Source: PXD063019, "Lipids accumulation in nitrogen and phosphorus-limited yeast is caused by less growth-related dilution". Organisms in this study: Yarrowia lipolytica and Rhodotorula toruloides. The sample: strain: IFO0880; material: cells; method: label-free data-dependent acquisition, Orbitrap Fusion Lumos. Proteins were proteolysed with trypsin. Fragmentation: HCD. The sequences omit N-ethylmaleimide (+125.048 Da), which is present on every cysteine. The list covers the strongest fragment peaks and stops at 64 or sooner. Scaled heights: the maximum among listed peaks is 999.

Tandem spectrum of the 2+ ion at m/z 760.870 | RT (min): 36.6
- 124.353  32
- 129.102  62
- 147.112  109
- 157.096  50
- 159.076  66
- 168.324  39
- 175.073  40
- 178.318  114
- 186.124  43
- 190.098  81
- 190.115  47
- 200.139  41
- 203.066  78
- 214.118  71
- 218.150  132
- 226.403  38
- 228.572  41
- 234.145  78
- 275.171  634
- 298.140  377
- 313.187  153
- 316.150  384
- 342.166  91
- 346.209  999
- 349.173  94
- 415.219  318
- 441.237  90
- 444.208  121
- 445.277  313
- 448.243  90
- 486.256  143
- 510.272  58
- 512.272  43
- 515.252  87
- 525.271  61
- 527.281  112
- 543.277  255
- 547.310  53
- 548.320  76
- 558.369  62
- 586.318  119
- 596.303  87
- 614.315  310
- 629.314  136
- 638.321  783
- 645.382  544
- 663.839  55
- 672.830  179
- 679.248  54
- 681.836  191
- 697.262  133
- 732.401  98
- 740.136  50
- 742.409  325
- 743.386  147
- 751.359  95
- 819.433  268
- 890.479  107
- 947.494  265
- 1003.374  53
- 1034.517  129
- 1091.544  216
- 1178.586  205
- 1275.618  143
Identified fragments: 548.32 = y4+, 645.38 = y5+ +P, 732.40 = y6+ +S, 819.43 = y7+ +S, 890.48 = y8+ +A, 947.49 = y9+ +G, 1034.52 = y10+ +S, 1091.54 = y11+ +G, 1178.59 = y12+ +S, 1275.62 = y13+ +P, 638.32 = y13++, 681.84 = y14++ +S, 159.08 = b2+ +SA, 629.31 = y13-H2O++, 672.83 = y14-H2O++
Top candidate: SASPSGSGASSPPYLR [secure]
PTMs: none
Elemental formula: C64H101N19O24
Cleavages seen: 11 of 15
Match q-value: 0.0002
Order not shown by the fragments: S1-A2, P13-R16